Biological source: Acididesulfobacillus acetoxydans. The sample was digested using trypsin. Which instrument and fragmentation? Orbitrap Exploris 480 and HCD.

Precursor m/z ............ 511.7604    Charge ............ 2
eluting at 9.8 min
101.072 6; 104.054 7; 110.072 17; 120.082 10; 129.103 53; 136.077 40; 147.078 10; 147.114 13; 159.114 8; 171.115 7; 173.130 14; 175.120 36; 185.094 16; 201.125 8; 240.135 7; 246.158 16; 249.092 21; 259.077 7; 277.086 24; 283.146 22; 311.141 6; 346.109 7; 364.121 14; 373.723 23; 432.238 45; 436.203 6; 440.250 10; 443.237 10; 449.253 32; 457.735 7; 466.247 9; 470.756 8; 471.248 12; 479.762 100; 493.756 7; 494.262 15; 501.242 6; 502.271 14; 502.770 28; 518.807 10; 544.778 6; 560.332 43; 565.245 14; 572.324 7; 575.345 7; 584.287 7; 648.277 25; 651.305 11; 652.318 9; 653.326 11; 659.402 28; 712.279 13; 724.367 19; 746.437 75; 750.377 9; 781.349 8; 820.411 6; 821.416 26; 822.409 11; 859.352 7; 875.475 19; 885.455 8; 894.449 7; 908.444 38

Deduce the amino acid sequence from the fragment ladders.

Precursor at m/z 511.7604 and 2+, hence neutral mass 1021.506 Da.

The y ions, taken from the C-terminus, build up from water plus a proton (19.018):
y1 175.120: +156.102 = R
y2 246.158: +71.038 = A
y3 432.238: +186.080 = W
y4 560.332: +128.094 = K
y5 659.402: +99.070 = V
y6 746.437: +87.035 = S
y7 875.475: +129.038 = E
From the end of the y ladder to the whole peptide (MH+): 147.04 = M(+15.99)

b ladder as read from the N-terminus, with a proton (1.007) as the base:
b2 277.086: +276.079 = tentatively E + M(+15.99), order unknown
b3 364.121: +87.035 = S

Peptide match M[+15.9949]ESVKWAR; calc. mass 1021.502 Da.

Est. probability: 0.99
Peak annotations: 104.054 = imm M | 175.120 = y1 | 246.158 = y2 | 249.092 = a2 | 259.077 = b2-H2O | 277.086 = b2 | 346.109 = b3-H2O | 364.121 = b3 | 373.723 = y6++ | 432.238 = y3 | 479.762 = parent-CH4SO++ | 560.332 = y4 | 659.402 = y5 | 746.437 = y6 | 875.475 = y7